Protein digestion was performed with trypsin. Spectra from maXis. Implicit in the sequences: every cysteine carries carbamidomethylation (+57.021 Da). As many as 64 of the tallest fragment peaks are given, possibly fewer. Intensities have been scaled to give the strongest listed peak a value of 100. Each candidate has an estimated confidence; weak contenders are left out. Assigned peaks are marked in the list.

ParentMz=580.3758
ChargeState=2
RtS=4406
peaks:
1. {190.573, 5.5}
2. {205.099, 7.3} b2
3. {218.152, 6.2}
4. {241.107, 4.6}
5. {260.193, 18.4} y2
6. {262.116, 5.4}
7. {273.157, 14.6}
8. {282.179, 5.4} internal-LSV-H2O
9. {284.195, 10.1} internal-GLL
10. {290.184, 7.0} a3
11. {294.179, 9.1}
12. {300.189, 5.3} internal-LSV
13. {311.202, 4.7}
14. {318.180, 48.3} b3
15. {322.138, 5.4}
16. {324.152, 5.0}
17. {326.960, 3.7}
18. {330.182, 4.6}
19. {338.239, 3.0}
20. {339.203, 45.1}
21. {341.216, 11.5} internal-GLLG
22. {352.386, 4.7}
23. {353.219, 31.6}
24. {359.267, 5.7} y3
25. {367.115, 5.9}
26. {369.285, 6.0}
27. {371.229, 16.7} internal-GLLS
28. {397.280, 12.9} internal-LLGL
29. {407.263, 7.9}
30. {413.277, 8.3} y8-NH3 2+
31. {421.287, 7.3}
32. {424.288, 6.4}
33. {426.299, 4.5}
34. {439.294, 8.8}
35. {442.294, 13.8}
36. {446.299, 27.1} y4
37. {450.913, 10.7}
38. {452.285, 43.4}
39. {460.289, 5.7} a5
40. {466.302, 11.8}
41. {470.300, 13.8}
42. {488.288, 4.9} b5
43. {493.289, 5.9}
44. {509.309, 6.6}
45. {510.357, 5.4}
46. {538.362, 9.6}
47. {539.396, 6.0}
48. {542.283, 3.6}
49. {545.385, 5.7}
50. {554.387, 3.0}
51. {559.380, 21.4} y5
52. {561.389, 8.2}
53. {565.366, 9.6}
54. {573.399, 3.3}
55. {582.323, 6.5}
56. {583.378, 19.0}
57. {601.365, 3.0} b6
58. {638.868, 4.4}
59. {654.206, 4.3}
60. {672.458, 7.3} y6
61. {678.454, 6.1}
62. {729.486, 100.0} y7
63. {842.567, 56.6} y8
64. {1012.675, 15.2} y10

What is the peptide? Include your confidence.
FGLLGLLSVIK (confidence 0.99)

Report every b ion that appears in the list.
b2, b3, b5 and b6.